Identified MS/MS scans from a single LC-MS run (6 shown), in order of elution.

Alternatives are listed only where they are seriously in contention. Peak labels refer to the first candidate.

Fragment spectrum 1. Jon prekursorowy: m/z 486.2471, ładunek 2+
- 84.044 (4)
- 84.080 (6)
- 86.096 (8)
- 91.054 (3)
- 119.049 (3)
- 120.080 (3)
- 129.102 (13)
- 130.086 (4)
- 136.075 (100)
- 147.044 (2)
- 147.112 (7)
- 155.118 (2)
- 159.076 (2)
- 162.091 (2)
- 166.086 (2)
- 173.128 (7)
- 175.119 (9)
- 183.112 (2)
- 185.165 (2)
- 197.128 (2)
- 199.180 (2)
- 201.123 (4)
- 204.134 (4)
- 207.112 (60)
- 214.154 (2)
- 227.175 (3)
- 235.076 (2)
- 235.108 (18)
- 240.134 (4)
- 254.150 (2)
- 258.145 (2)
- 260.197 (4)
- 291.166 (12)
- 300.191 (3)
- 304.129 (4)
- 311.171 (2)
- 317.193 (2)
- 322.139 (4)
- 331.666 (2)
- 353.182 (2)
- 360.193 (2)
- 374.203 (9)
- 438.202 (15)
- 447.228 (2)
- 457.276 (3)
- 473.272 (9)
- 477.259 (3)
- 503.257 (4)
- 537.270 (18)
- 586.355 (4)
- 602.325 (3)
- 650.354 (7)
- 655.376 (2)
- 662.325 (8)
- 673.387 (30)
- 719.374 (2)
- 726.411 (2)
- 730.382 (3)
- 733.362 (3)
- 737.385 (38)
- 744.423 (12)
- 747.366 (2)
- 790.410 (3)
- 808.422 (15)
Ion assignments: 147.112 -> y(1); 204.134 -> y(2); 291.166 -> y(3); 438.202 -> y(4); 537.270 -> y(5); 650.354 -> y(6); 737.385 -> y(7); 808.422 -> y(8); 235.108 -> b(2); 322.139 -> b(3); 129.102 -> y(1)-H2O; 130.086 -> y(1)-NH3; 374.203 -> y(4)-CH4SO; 473.272 -> y(5)-CH4SO; 586.355 -> y(6)-CH4SO; 673.387 -> y(7)-CH4SO; 719.374 -> y(7)-H2O; 360.193 -> y(7)-H2O(2+); 744.423 -> y(8)-CH4SO; 790.410 -> y(8)-H2O; 304.129 -> b(3)-H2O; 207.112 -> a(2); 159.076 -> internal AS; 173.128 -> internal SL-CO; 183.112 -> internal SL-H2O; 201.123 -> internal SL; 235.076 -> internal M(+15.99)S; 300.191 -> internal SLV; 447.228 -> internal SLVM(+15.99); 84.080 -> K-NH3 immonium; 86.096 -> L/I immonium; 136.075 -> Y immonium
Peptide call: YASLVM(+15.99)SGK
Certainty: 0.99
Matched intensity: 82%

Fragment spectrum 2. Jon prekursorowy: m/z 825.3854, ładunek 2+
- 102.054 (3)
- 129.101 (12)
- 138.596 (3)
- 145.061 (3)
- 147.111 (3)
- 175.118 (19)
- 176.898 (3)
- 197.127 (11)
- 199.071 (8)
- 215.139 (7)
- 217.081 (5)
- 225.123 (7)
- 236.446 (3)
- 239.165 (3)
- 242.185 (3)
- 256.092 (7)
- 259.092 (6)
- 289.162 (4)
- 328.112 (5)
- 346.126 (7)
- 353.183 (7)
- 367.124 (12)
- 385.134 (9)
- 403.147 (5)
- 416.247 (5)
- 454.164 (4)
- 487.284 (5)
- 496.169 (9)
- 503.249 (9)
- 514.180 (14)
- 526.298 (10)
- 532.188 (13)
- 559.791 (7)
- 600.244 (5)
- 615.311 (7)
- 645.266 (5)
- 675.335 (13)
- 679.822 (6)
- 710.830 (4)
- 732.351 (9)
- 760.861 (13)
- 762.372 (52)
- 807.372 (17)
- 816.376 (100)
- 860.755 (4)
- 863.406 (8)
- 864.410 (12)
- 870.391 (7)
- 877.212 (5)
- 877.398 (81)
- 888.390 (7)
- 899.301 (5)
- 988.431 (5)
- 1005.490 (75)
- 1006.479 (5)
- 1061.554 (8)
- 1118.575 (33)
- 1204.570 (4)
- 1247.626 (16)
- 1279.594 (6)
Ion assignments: 175.118 -> y(1); 675.335 -> y(6); 762.372 -> y(7); 877.398 -> y(8); 1005.490 -> y(9); 503.249 -> y(9)(2+); 1118.575 -> y(10); 559.791 -> y(10)(2+); 1247.626 -> y(11); 732.351 -> y(13)(2+); 760.861 -> y(14)(2+); 403.147 -> b(4); 532.188 -> b(5); 645.266 -> b(6); 888.390 -> b(8); 615.311 -> y(11)-H2O(2+); 679.822 -> y(12)-H2O(2+); 256.092 -> b(3)-H2O; 385.134 -> b(4)-H2O; 514.180 -> b(5)-H2O; 102.054 -> a(1); 816.376 -> p-H2O(2+); 145.061 -> internal GS; 199.071 -> internal SE-H2O; 217.081 -> internal SE; 242.185 -> internal LK; 259.092 -> internal EE; 328.112 -> internal SEE-H2O; 346.126 -> internal SEE
Peptide call: EGSEELKDSGNSLER
Certainty: 0.99
Matched intensity: 73%

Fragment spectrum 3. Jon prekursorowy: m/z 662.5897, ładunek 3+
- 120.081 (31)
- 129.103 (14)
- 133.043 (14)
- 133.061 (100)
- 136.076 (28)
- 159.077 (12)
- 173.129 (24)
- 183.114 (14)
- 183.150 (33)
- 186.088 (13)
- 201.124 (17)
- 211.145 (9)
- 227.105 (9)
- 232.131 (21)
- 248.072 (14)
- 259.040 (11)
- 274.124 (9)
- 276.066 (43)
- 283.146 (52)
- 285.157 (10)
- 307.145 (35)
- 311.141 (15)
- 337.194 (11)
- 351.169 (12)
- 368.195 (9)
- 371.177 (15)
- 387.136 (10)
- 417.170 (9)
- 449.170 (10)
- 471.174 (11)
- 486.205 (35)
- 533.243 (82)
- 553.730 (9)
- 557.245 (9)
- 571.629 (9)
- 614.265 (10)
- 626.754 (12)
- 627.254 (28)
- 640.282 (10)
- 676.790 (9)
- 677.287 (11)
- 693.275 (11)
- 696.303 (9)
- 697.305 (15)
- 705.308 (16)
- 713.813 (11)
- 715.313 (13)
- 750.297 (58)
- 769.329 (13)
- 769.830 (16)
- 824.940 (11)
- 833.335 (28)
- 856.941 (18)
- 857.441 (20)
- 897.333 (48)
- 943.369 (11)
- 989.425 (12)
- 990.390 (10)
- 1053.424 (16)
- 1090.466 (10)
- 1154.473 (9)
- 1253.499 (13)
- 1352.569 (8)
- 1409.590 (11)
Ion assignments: 307.145 -> y(2); 533.243 -> y(4); 693.275 -> y(5); 750.297 -> y(6); 897.333 -> y(7); 449.170 -> y(7)(2+); 1053.424 -> y(9); 1154.473 -> y(10); 276.066 -> b(2); 486.205 -> b(4); 129.103 -> y(1)-H2O; 833.335 -> y(7)-CH4SO; 417.170 -> y(7)-CH4SO(2+); 989.425 -> y(9)-CH4SO; 248.072 -> a(2); 371.177 -> internal C(+57.02)PI; 387.136 -> internal C(+57.02)PE; 557.245 -> internal PIC(+57.02)DA; 133.043 -> C(cam) immonium
Peptide call: DC(+57.02)PIC(+57.02)DATGVM(+15.99)GC(+57.02)PEC(+57.02)K
Certainty: 0.99
Matched intensity: 39%

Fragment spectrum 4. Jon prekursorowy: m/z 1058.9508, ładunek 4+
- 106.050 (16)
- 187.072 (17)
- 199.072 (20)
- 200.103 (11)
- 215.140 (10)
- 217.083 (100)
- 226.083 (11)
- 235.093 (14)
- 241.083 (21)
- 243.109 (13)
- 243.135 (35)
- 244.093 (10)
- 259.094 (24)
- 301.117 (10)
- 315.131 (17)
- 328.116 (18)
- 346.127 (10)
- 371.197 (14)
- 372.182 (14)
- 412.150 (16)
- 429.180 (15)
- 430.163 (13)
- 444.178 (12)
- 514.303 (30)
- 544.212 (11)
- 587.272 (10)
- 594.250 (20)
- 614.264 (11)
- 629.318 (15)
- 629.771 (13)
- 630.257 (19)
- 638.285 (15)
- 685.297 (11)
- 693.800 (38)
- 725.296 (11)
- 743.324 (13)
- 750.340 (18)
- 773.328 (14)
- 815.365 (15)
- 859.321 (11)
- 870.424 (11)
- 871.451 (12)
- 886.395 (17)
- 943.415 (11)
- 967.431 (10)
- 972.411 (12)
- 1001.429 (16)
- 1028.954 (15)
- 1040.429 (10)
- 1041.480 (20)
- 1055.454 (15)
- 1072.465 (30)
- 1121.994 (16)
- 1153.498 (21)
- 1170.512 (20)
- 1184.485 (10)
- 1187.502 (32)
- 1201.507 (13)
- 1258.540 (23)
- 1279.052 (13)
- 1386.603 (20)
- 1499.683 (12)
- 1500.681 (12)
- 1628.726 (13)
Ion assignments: 106.050 -> y(1); 235.093 -> y(2); 315.131 -> b(3); 444.178 -> b(4); 886.395 -> b(8); 1001.429 -> b(9); 1072.465 -> b(10); 1187.502 -> b(11); 594.250 -> b(11)(2+); 1258.540 -> b(12); 629.771 -> b(12)(2+); 1386.603 -> b(13); 693.800 -> b(13)(2+); 1499.683 -> b(14); 750.340 -> b(14)(2+); 1628.726 -> b(15); 1028.954 -> b(19)(2+); 217.083 -> y(2)-H2O; 346.127 -> y(3)-H2O; 587.272 -> y(5)-H2O; 1055.454 -> b(10)-NH3; 685.297 -> b(13)-NH3(2+); 1170.512 -> b(22)-NH3(2+); 187.072 -> internal EG; 200.103 -> internal AQ; 215.140 -> internal LE-CO; 226.083 -> internal EN-H2O; 241.083 -> internal EE-H2O; 243.109 -> internal NQ; 243.135 -> internal LE; 244.093 -> internal EN; 259.094 -> internal EE; 301.117 -> internal NEG; 371.197 -> internal QLE; 372.182 -> internal LEE; 429.180 -> internal GENQ; 430.163 -> internal ENEG; 1500.681 -> b(14)+i
Peptide call: AENEGEKQDADAQLEGENQNADAQLEGENQDADTQLEES
Certainty: 0.90
Matched intensity: 65%

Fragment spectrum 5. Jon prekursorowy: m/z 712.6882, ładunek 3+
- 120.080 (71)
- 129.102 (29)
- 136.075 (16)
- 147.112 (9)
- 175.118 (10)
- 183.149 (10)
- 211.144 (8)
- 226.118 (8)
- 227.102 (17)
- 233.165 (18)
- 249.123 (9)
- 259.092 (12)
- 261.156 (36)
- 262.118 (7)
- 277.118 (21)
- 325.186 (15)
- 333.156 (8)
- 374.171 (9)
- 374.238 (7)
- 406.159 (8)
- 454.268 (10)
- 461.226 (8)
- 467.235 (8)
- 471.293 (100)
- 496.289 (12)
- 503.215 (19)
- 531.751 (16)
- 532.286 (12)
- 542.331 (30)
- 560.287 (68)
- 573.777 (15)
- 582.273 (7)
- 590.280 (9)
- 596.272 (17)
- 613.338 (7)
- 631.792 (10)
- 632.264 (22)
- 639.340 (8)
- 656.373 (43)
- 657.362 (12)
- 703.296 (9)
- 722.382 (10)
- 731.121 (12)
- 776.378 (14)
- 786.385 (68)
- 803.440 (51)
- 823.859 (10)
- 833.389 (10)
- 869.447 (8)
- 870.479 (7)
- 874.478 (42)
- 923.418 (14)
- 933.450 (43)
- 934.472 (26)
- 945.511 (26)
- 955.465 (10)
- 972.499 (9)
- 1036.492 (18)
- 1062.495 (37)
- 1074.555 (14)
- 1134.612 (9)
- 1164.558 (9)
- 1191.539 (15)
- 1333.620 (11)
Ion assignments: 147.112 -> y(1); 261.156 -> y(2); 374.238 -> y(3); 471.293 -> y(4); 542.331 -> y(5); 656.373 -> y(6); 803.440 -> y(7); 874.478 -> y(8); 945.511 -> y(9); 1074.555 -> y(10); 461.226 -> b(4); 560.287 -> b(5); 786.385 -> b(7); 933.450 -> b(8); 467.235 -> b(8)(2+); 1062.495 -> b(9); 531.751 -> b(9)(2+); 1191.539 -> b(10); 596.272 -> b(10)(2+); 631.792 -> b(11)(2+); 1333.620 -> b(12); 833.389 -> b(15)(2+); 129.102 -> y(1)-H2O; 454.268 -> y(4)-NH3; 496.289 -> b(5)-CH4SO; 722.382 -> b(7)-CH4SO; 869.447 -> b(8)-CH4SO; 183.149 -> internal PL-CO; 211.144 -> internal PL; 227.102 -> internal PE; 249.123 -> internal EF-CO; 259.092 -> internal EE; 262.118 -> internal FN; 277.118 -> internal EF; 325.186 -> internal PLN; 333.156 -> internal AFN; 374.171 -> internal PEF; 406.159 -> internal EFE; 503.215 -> internal PEFE; 703.296 -> internal PEFEEA; 120.080 -> F immonium
Peptide call: KGQM(+15.99)VPEFEEAAFNAPLNK
Certainty: 0.99
Matched intensity: 77%

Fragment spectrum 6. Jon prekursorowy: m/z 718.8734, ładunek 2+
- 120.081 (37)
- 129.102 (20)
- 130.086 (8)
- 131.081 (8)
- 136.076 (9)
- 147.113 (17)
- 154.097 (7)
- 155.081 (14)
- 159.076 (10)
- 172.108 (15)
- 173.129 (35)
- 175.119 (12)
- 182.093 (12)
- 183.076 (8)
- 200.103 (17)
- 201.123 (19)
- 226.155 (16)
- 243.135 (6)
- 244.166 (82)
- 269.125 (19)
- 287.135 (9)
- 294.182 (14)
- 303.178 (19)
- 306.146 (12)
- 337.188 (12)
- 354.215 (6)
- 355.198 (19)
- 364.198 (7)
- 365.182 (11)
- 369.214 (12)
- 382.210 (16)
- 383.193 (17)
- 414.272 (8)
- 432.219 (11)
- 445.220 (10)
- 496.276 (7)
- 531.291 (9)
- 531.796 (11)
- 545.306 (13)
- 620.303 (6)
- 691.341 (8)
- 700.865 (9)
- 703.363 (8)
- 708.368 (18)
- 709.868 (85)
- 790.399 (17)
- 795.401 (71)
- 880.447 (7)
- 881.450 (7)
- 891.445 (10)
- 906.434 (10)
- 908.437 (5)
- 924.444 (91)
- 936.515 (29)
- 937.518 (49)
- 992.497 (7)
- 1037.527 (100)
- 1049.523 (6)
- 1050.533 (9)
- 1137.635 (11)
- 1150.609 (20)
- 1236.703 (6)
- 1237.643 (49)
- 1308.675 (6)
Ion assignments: 175.119 -> y(1); 303.178 -> y(2); 432.219 -> y(3); 545.306 -> y(4); 708.368 -> y(5); 795.401 -> y(6); 924.444 -> y(7); 1037.527 -> y(8); 1150.609 -> y(9); 1237.643 -> y(10); 1308.675 -> y(11); 200.103 -> b(2); 287.135 -> b(3); 691.341 -> y(5)-NH3; 906.434 -> y(7)-H2O; 182.093 -> b(2)-H2O; 183.076 -> b(2)-NH3; 269.125 -> b(3)-H2O; 382.210 -> b(4)-H2O; 383.193 -> b(4)-NH3; 496.276 -> b(5)-NH3; 172.108 -> a(2); 709.868 -> p-H2O(2+); 131.081 -> internal AS-CO; 159.076 -> internal AS; 173.129 -> internal SI-CO; 201.123 -> internal SI; 243.135 -> internal LE; 136.076 -> Y immonium
Peptide call: QASILESYLEQR
Certainty: 0.99
Matched intensity: 58%

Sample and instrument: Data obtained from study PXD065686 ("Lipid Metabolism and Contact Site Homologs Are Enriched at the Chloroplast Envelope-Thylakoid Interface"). The biological source of the sample is Lathyrus oleraceus. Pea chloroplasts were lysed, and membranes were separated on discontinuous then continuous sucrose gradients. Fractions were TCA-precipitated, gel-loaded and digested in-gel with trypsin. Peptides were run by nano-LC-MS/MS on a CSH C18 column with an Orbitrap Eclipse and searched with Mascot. Experimental condition: material: chloroplast membrane fraction; extract: sucrose gradient membrane fraction, in-gel tryptic digest. The digest was prepared with trypsin. Mass spectrometer: Orbitrap Eclipse.